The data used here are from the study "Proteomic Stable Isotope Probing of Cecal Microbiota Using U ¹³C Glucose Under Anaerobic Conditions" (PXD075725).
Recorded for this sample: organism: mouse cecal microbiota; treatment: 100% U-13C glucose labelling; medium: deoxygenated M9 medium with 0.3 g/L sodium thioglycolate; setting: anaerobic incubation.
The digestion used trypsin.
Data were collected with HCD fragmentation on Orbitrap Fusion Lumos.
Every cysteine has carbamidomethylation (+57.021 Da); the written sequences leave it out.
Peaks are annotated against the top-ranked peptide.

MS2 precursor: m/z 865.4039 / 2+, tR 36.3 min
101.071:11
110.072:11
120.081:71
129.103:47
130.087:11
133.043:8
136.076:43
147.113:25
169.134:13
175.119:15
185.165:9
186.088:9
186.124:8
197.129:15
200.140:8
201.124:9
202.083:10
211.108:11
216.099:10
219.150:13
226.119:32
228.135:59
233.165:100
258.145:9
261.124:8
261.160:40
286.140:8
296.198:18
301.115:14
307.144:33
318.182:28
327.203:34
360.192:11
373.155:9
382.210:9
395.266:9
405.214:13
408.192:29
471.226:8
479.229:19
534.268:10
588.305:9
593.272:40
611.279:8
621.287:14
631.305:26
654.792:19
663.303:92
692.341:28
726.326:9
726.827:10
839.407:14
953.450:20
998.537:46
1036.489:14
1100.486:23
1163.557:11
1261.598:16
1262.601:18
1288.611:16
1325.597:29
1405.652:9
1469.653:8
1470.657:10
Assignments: 147.113 y1 +K, 307.144 y2 +C, 408.192 y3 +T, 479.229 y4 +A, 593.272 y5 +N, 692.341 y6 +V, 839.407 y7 +F, 953.450 y8 +N, 1100.486 y9 +M[Oxidation], 1325.597 y11 +PQ, 663.303 y11²⁺, 1469.653 y13 +GS, 261.160 b2 +FI, 318.182 b3 +G, 405.214 b4 +S, 129.103 y1-H2O, 130.087 y1-NH3, 1036.489 y9-CH4SO, 1261.598 y11-CH4SO, 631.305 y11-CH4SO²⁺, 654.792 y11-NH3²⁺, 726.326 y13-H2O²⁺, 1405.652 b13-H2O, 233.165 a2, 186.088 NA internal, 226.119 PQ internal, 258.145 IGS internal, 373.155 PQM[Oxidation] internal, 101.071 imm(Q), 120.081 imm(F), 133.043 imm(C(cam)), 726.827 y13-H2O²⁺ isotope, 1262.601 y11-CH4SO isotope, 1470.657 y13 isotope
Top hit: FIGSPQM[Oxidation]NFVNATCK
Estimated probability: 0.99
Modified residues: oxidation on M7
Elemental formula: C75H116N20O23S2
Monoisotopic mass: 1728.7964 Da
Cleavages seen: 12 of 14
Peptide ends: one end was not made by the enzyme